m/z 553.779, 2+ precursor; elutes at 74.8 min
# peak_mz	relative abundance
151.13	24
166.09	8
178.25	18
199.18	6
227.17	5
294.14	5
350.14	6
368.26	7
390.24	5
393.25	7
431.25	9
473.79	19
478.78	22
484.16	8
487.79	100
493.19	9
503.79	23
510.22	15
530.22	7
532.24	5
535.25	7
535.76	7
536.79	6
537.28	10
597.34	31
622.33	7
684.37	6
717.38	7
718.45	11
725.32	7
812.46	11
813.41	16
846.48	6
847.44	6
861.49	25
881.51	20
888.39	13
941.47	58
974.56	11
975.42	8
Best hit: IPWTVSEQF (0.99)
Modified residues: none
Formula: C53H75N11O15
Matched intensity: 26%
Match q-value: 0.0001
Protein match: RNA cytidine acetyltransferase (NAT10, Q9H0A0)
Location: 605-613
Organism: Homo sapiens
Observed mass: 1105.543 Da
Order not fixed by the main ion series: I1-V5
Fragment matches:
y1	166.09
y2	294.14
y4	510.22
b5	597.34
b6	684.37
b7	813.41
b8	941.47
y4-NH3	493.19

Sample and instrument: The specimen is from Homo sapiens. Conditions of this sample: material: CD34-enriched hematopoietic progenitor cells from mobilized blood; clinical group: benign (no hematological malignancy); extract: HLA class I peptides (W6/32 immunoaffinity); method: nano-LC-MS/MS, Orbitrap Fusion Lumos, CID, positive. No digest: the peptides were measured without adding a protease. Peptides were fragmented with CID.